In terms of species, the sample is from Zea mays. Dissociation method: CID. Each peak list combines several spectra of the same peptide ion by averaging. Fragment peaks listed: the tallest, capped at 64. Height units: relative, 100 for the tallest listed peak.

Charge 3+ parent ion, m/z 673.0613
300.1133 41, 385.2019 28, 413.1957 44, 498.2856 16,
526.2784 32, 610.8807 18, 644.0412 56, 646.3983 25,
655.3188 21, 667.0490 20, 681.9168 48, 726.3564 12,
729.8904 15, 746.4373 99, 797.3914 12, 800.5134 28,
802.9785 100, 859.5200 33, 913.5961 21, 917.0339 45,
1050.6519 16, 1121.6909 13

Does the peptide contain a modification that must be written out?
Nope.

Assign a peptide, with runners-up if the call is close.
SPDLLEAAVAHIQLVIVTK, probability 99%

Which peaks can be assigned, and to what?
300.11 (b3) | 385.20 (a4) | 413.20 (b4) | 498.29 (a5) | 526.28 (b5) | 610.88 (y11^2) | 644.04 (y18^3) | 646.40 (y12^2) | 655.32 (b6) | 667.05 (precursor-18^3) | 681.92 (y13^2) | 726.36 (b7) | 729.89 (b14^2) | 746.44 (y14^2) | 797.39 (b8) | 800.51 (y7) | 802.98 (y15^2) | 859.52 (y16^2) | 913.60 (y8) | 917.03 (y17^2) | 1050.65 (y9) | 1121.69 (y10)